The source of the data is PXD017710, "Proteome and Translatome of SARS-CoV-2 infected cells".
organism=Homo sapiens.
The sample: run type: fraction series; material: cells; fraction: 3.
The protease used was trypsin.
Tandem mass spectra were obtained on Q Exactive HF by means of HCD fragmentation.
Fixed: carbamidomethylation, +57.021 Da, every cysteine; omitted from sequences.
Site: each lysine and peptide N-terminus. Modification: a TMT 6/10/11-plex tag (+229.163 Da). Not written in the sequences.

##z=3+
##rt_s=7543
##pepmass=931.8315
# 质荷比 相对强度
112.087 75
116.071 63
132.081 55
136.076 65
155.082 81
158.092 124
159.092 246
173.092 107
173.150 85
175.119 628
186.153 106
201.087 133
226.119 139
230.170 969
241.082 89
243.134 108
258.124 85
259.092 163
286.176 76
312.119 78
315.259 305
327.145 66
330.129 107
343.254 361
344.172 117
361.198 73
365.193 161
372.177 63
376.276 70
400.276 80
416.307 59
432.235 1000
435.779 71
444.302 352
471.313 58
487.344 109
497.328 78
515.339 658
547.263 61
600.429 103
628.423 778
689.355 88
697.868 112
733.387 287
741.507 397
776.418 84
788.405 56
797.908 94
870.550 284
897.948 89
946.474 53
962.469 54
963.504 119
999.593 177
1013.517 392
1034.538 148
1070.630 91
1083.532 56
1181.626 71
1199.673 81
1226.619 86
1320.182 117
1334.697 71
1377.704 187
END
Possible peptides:
#1 LTAIIEEAEEAPGARPQLQDAWR (0.99)
Formula: C120[13C]4H198N33[15N]O39 | Intensity explained: 86% | Bond coverage: 17 of 22 | Residues the ladder does not order: P12-R15, P16-Q17, L18-Q19
Fragment assignments: Imm-R-NH3 = 112.087, PG internal = 155.082, y1-NH3 = 158.092, Imm-W = 159.092, TA internal = 173.092, y1 = 175.119, EA internal = 201.087, PQ internal = 226.119, tag ion = 230.170, EE-H2O internal = 241.082, IE internal = 243.134, AW internal = 258.124, EE internal = 259.092, TAI internal = 286.176, EEA-H2O internal = 312.119, a1 = 315.259, EEA internal = 330.129, b1 = 343.254, y2-NH3 = 344.172, y2 = 361.198, IEE internal = 372.177, a2 = 416.307, y3 = 432.235, b2 = 444.302, a3 = 487.344, b3-H2O = 497.328, b3 = 515.339, y4 = 547.263, a4 = 600.429, b4 = 628.423, y12-NH3 2+ = 689.355, y12 2+ = 697.868, y13 2+ = 733.387, b5 = 741.507, y6 = 788.405, y14 2+ = 797.908, b6 = 870.550, y16 2+ = 897.948, y17 2+ = 962.469, b7 = 999.593, y8 = 1013.517, b8 = 1070.630, y19 2+ = 1083.532, b20 2+ = 1181.626, b9 = 1199.673, y12-NH3 = 1377.704